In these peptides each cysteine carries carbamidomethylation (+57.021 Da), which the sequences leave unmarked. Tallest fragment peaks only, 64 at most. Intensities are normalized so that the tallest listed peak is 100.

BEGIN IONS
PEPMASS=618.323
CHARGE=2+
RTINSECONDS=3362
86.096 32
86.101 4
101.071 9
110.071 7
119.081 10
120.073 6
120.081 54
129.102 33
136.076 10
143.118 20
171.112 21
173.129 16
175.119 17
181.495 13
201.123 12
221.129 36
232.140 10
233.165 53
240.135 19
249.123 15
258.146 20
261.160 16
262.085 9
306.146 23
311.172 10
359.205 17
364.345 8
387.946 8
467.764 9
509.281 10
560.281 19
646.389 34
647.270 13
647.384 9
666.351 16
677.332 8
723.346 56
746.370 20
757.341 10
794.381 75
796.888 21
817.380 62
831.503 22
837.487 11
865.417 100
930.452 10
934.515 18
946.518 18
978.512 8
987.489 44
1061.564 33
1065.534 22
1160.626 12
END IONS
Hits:
#1 GLSIAAYANAER: confident
PTMs: none
Chemical formula: C53H86N16O18
Calculated monoisotopic mass: 1234.6306 Da
Intensity explained: 37%
Backbone bonds with an ion: 7 of 11
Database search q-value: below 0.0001
Organism: Toxoplasma gondii
Precursor neutral mass: 1234.631 Da
Order taken from the database: G1-L2, A8-E11
Ion assignments: immonium L/I 86.096; immonium Y 136.076; a2 143.118; b2 171.112; y1 175.119; b3-H2O 240.135; b3 258.146; internal-AAY 306.146; y5 560.281; y6 723.346; y7 794.381; y8 865.417; y10 1065.534

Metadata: Sample organism: Toxoplasma gondii ME49. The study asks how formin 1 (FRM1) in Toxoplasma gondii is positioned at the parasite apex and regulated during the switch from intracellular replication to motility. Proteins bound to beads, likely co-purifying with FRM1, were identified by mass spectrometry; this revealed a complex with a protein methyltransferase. Cleaved with trypsin. The instrument in this experiment was Orbitrap Eclipse.